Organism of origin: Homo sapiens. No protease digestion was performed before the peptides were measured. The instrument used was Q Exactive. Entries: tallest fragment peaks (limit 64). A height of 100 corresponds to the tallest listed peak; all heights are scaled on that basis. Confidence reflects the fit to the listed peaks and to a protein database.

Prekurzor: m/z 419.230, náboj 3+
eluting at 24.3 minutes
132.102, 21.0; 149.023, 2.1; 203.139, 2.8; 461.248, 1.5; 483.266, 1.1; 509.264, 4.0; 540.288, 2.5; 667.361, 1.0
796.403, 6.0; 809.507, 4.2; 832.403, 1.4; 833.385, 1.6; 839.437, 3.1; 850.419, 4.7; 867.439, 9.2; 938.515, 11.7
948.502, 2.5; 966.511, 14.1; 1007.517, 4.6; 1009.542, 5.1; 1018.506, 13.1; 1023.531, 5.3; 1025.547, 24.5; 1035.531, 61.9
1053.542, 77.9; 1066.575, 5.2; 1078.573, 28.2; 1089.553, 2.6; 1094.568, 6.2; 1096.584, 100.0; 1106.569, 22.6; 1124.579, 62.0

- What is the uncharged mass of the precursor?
  M = (m/z − 1.00728) × 3 = 1254.668 Da.

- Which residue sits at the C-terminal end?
  L/I (leucine or isoleucine).

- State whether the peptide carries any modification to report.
  Negative.

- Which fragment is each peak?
  * 1096.584 = a10
* 1053.542 = b9
* 1124.579 = b10
* 1035.531 = b9-H2O
* 1025.547 = a9
* 1106.569 = b10-H2O
* 132.102 = y1
* 966.511 = b8
* 938.515 = a8
* 867.439 = b7
* 796.403 = b6
* 850.419 = b7-NH3
* 203.139 = y2
* 948.502 = b8-H2O
* 667.361 = b5

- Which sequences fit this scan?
  #1 QPRREEAVSAL [0.99]